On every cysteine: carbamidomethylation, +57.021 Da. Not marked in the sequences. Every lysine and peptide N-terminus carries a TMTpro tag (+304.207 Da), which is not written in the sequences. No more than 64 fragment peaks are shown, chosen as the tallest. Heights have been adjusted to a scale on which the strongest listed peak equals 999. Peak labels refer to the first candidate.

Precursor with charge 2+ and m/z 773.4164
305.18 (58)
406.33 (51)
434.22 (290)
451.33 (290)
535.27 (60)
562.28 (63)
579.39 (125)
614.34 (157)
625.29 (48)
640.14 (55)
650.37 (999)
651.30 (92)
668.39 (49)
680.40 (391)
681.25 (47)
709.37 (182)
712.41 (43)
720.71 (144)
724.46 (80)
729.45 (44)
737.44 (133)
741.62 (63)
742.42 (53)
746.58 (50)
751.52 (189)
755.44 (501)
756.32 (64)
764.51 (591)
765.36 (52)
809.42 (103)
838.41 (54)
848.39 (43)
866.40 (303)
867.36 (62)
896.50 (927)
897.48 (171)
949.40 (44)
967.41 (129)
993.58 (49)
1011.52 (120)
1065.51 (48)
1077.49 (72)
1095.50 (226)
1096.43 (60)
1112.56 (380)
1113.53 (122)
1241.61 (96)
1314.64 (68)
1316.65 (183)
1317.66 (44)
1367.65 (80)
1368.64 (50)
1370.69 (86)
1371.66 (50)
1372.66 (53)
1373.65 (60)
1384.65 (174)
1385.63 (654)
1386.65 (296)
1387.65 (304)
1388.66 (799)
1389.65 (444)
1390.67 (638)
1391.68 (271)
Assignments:
451.33  y(1)
579.39  y(2)
680.40  y(3)
809.42  y(4)
896.50  y(5)
1011.52  y(6)
1112.56  y(7)
434.22  b(1)
535.27  b(2)
650.37  b(3)
737.44  b(4)
866.40  b(5)
967.41  b(6)
1095.50  b(7)
562.28  y(2)-NH3
993.58  y(6)-H2O
848.39  b(5)-H2O
949.40  b(6)-H2O
1077.49  b(7)-H2O
406.33  a(1)
709.37  a(4)
838.41  a(5)
764.51  precursor-H2O^2
651.30  b(3) isotope
681.25  y(3) isotope
867.36  b(5) isotope
897.48  y(5) isotope
1096.43  b(7) isotope
1113.53  y(7) isotope
Interpretation: ETDSETQK
Match probability: 0.99
Modifications: only the fixed ones
Calculated monoisotopic mass: 1544.8179 Da
Explained intensity: 51%
Cleavages seen: 7 of 7
Species: Homo sapiens

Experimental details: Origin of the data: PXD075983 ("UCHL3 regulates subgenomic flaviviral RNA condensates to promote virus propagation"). Organism of origin: Homo sapiens. The sample: strain: HEK293; material: streptavidin pulldown of cell lysate; extract: biotinylated proteins (BASU proximity labelling, streptavidin enrichment); mixed conditions: ZIKV sfRNA-BoxB or control RNA motif, Zika virus or mock infection. The peptides come from proteins digested with trypsin. Fragmentation: CID; instrument: Q Exactive HF. Expect fragment mass errors of up to 0.5 m/z.